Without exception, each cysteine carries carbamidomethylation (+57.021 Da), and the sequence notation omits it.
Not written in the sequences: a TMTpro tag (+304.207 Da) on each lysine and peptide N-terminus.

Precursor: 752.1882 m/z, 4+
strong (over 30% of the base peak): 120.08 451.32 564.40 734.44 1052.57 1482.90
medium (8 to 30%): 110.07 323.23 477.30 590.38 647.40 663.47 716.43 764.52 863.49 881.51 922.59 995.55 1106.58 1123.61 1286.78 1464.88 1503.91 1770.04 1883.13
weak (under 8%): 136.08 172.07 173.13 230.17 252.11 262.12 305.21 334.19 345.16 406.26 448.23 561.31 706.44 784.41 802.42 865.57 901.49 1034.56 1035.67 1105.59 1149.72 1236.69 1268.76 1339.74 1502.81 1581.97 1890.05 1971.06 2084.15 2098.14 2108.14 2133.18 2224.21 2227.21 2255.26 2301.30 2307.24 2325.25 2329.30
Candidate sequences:
* TAIGSFNGALSTVPVHNLGTTVIK (99%)
Chemical formula: C123[13C]14H227N31[15N]4O39 | Calculated mass: 3004.7207 Da | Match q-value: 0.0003 | Order not shown by the fragments: S11-T12, P14-V15
Peak annotations:
- Imm-H, 110.07
- Imm-F, 120.08
- int(NG), 172.07
- int(HN), 252.11
- int(FN), 262.12
- whole tag, 305.21
- int(PVH), 334.19
- b1, 406.26
- int(PVHN), 448.23
- y1, 451.32
- b2, 477.30
- int(PVHNL), 561.31
- y2, 564.40
- b3, 590.38
- b4, 647.40
- y3, 663.47
- a5, 706.44
- b5-H2O, 716.43
- b5, 734.44
- y4, 764.52
- b6-H2O, 863.49
- y5, 865.57
- b6, 881.51
- y6, 922.59
- b7, 995.55
- b8-H2O, 1034.56
- y7, 1035.67
- b8, 1052.57
- b9-H2O, 1105.59
- b9-NH3, 1106.58
- b9, 1123.61
- y8, 1149.72
- b10, 1236.69
- y9-H2O, 1268.76
- y9, 1286.78
- y11-H2O, 1464.88
- y11, 1482.90
- y12, 1581.97
- y14, 1770.04
- y15, 1883.13
- b17, 1971.06
- b18, 2084.15
- b20-H2O, 2224.21
- y19-NH3, 2255.26
- b21-H2O, 2325.25

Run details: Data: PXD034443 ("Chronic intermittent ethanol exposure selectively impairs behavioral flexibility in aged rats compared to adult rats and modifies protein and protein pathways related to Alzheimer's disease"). Sample source (organism): Rattus norvegicus. Experimental condition: material: hippocampus; time: aged (70 weeks old at start); tmt mix: ethanol gavage and water gavage rats; fraction: 18. Digestion: trypsin. Acquisition instrument: Q Exactive HF.